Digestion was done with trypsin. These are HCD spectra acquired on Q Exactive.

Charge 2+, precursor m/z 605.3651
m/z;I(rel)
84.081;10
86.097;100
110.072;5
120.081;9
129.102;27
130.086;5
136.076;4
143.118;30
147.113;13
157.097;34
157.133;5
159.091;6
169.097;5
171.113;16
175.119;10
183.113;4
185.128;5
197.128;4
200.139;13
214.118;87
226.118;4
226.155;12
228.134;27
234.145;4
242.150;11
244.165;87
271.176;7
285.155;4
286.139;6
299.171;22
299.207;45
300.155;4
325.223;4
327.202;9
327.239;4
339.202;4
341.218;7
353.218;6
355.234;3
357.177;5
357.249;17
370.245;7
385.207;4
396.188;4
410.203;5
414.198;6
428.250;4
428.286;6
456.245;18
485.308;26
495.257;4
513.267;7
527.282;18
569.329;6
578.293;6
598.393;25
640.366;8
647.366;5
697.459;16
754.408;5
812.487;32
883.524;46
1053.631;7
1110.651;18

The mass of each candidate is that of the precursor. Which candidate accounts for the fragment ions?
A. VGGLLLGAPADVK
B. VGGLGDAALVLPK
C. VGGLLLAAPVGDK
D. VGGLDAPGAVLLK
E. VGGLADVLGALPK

The answer is E. Matches among the b and y ions: 7 for A, 10 for B, 7 for C, 9 for D and 15 for E.

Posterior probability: 0.99
Marked peaks: {"86.097": "L/I immonium", "214.118": "b3", "244.165": "y2", "883.524": "y9", "299.207": "a4", "157.097": "b2", "812.487": "y8", "143.118": "internal GL-CO", "228.134": "internal GGL", "129.102": "a2", "485.308": "y5", "598.393": "y6", "299.171": "internal GGLA", "1110.651": "y12", "357.249": "y3", "697.459": "y7", "171.113": "internal GL", "147.113": "y1", "226.155": "y2-H2O", "242.150": "internal GLA", "84.081": "K-NH3 immonium", "327.202": "b4", "513.267": "b6", "1053.631": "y11", "341.218": "internal VLGA", "428.286": "y4", "286.139": "internal ADV", "130.086": "y1-NH3", "185.128": "internal LA", "157.133": "internal LA-CO", "357.177": "internal GLAD", "385.207": "internal DVLG", "495.257": "b6-H2O", "339.202": "internal GALP", "300.155": "internal LAD", "355.234": "internal LGAL"}